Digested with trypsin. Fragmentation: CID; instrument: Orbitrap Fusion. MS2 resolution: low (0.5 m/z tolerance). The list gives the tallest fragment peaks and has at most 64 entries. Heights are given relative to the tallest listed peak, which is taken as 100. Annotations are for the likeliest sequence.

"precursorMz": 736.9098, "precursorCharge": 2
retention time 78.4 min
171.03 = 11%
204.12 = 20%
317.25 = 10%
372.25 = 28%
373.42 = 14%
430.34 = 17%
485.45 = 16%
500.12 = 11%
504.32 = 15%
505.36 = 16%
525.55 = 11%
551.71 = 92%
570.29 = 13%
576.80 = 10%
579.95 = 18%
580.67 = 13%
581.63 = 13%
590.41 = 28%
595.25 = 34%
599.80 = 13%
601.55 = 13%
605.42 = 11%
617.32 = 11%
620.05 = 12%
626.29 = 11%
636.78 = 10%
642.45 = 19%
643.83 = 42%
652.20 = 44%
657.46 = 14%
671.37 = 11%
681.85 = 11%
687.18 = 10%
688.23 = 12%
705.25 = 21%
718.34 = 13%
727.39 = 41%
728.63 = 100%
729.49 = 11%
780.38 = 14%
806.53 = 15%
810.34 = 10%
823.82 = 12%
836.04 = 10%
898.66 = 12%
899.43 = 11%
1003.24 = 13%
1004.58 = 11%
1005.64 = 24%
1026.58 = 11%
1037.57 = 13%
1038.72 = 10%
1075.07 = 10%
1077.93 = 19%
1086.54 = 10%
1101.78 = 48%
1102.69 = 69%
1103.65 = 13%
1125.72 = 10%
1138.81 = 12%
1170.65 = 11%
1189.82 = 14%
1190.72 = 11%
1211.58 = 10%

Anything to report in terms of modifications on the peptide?
Yep: oxidation on M7.

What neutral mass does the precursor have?
Take the m/z, subtract 1.00728, multiply what remains by 2, and you get 1471.805 Da.

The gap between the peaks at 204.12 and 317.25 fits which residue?
The spacing of 113.13 matches leucine or isoleucine (L/I), whose residue mass is 113.08.

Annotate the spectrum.
171.03 = b2, 204.12 = y2, 317.25 = y3, 372.25 = b4, 430.34 = y4, 551.71 = y10^2, 570.29 = b6, 595.25 = y11^2, 652.20 = y12^2, 657.46 = y6, 1004.58 = y9, 1026.58 = b10-NH3, 1101.78 = y10, 1170.65 = y11-H2O

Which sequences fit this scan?
VANSPTM[+15.9949]VNLLLGK
Reliability: almost certain

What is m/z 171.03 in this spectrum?
m/z 171.03 is due to b2, that is, the first 2 residues (VA), charge 1+.

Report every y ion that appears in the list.
y2, y3, y4, y6, y9, y10, y11 and y12.

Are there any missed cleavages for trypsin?
Zero missed sites.

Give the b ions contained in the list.
b2, b4 and b6.